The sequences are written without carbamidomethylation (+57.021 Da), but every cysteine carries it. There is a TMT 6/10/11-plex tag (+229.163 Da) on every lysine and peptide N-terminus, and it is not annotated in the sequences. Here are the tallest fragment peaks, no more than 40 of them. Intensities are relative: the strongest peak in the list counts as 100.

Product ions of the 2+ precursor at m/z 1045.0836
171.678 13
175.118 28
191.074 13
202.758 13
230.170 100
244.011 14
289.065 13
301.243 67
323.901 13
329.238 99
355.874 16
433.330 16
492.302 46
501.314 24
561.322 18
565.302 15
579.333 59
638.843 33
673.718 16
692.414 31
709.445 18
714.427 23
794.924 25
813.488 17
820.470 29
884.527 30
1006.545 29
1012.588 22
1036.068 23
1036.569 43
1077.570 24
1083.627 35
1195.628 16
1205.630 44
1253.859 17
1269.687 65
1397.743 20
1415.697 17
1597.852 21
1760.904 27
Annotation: 175.118: y1 +R; 501.314: y4 +LVN; 714.427: y6 +NV; 813.488: y7 +V; 884.527: y8 +A; 1012.588: y9 +Q; 1083.627: y10 +A; 1269.687: y12 +GE; 1397.743: y13 +Q; 1597.852: y15 +SL; 1760.904: y16 +Y; 329.238: b1 +V; 492.302: b2 +Y; 579.333: b3 +S; 692.414: b4 +L; 820.470: b5 +Q; 1006.545: b7 +GE; 1077.570: b8 +A; 1205.630: b9 +Q; 1195.628: y11-NH3; 561.322: b3-H2O; 301.243: a1; 1036.068: precursor-H2O++; 1036.569: precursor-NH3++; 230.170: intact tag
Peptide: VYSLQGEAQAVNVLVNR
Probability: 0.99
Modifications: only the fixed ones
Formula: C89[13C]4H154N25[15N]O28
Error: -0.2 ppm
Share of listed intensity explained: 79%
Protein's organism: Felis catus
Order not shown by the fragments: G6-E7, N12-V13, L14-N16

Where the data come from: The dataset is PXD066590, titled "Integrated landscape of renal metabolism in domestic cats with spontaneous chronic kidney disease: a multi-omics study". The sample derives from Felis catus. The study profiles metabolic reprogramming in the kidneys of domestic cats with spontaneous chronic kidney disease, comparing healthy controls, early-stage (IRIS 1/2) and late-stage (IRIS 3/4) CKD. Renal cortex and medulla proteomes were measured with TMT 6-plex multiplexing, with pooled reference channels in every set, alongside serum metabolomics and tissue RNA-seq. Enzymatic digestion was performed using trypsin. Spectra were acquired on Orbitrap Fusion Lumos.